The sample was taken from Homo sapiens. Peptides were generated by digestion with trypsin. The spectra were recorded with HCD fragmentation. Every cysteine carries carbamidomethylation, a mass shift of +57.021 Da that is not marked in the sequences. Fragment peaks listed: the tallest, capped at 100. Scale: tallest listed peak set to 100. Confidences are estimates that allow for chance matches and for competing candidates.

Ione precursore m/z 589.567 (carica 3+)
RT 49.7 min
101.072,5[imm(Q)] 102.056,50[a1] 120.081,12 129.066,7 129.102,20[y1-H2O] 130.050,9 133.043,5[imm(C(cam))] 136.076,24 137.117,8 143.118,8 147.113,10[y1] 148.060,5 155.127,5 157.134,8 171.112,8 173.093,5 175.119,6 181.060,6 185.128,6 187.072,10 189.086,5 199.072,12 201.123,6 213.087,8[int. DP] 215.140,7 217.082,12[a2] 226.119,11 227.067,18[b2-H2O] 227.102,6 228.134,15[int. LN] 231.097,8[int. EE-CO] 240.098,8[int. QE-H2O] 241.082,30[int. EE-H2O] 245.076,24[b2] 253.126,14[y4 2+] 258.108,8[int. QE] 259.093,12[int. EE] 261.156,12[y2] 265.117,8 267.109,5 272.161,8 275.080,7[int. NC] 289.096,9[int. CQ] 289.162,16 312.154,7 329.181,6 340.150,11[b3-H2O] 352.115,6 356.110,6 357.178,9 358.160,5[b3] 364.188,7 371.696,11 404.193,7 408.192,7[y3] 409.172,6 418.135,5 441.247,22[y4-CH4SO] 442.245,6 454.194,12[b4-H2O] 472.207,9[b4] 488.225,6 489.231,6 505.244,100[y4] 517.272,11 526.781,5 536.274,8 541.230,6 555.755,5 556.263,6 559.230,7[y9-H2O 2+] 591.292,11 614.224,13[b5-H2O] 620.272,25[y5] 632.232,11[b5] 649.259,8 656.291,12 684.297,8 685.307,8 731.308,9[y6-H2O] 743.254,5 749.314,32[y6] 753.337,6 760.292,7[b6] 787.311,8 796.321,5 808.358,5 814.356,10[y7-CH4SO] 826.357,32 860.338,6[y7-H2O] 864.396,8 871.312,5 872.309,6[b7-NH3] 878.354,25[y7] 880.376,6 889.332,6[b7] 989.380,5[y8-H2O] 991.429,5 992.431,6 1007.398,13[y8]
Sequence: EDLNCQEEEDPM[Oxidation]NK, almost certain
Modifications: oxidation on M12
Calculated monoisotopic mass: 1765.6771 Da
Bond coverage: 12 of 13
Protein: Eukaryotic translation initiation factor 3 subunit G (EIF3G, O75821)
Residues: 135-148
Protein's organism: Homo sapiens
Order taken from the database: E1-D2